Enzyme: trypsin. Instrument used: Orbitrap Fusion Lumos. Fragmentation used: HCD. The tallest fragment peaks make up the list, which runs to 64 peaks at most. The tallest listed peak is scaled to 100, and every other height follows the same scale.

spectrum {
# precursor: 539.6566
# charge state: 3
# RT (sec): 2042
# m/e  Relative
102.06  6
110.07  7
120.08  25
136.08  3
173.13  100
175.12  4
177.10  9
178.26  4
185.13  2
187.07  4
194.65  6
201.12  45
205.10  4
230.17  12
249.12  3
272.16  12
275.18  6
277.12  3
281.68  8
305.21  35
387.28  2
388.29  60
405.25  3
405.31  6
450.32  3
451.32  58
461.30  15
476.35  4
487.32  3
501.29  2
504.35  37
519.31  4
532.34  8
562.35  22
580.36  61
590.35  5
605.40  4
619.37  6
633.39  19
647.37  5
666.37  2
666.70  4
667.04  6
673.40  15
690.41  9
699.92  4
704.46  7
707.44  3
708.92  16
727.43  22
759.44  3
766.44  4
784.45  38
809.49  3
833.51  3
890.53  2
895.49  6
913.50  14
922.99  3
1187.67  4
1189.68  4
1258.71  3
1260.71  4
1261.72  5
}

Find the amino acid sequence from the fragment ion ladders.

The uncharged mass of the precursor at m/z 539.6566 (3+) is 1615.948 Da.

y ions in order from the C-terminus, measured from water plus a proton (19.018):
y1 451.32: +432.30 = K(+304.21)
y2 580.36: +129.04 = E
y3 727.43: +147.07 = F
y4 784.45: +57.02 = G
y5 913.50: +129.05 = E
From: last y ion; to: whole peptide (MH+); difference: 703.46 = a gap that this step does not resolve

b series from the N-terminal end, starting value H+ (1.007):
b2 201.12: +200.11 = maybe L/I + S, or T + V; order not shown
b3 272.16: +71.04 = A
b4 704.46: +432.30 = K(+304.21)
b5 833.51: +129.05 = E
b6 890.53: +57.02 = G
From the final b ion to the full peptide (MH+, water subtracted): 708.41 = a gap that this step does not resolve

That gives <200.11>AK(tmtpro)EGFEK(tmtpro); these steps do not settle the rest.

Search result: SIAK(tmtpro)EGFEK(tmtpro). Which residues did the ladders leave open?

SI accounts for the 200.11 gap (calc. 200.116).
The whole peptide comes to 1615.943 Da, against 1615.948 measured.

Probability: 0.99
Marked peaks:
102.06 → E immonium
120.08 → F immonium
173.13 → a2
177.10 → internal GF-CO
185.13 → internal IA
187.07 → internal EG
201.12 → b2
205.10 → internal GF
249.12 → internal FE-CO
272.16 → b3
277.12 → internal FE
281.68 → y2-H2O^2+
305.21 → intact tag
451.32 → y1
476.35 → internal AK(tmtpro)-CO
504.35 → internal AK(tmtpro)
562.35 → y2-H2O
580.36 → y2
619.37 → internal K(tmtpro)EG
633.39 → internal AK(tmtpro)E
673.40 → y6^2+
690.41 → internal AK(tmtpro)EG
699.92 → y7-H2O^2+
704.46 → b4
708.92 → y7^2+
727.43 → y3
766.44 → y4-H2O
784.45 → y4
833.51 → b5
890.53 → b6
895.49 → y5-H2O
913.50 → y5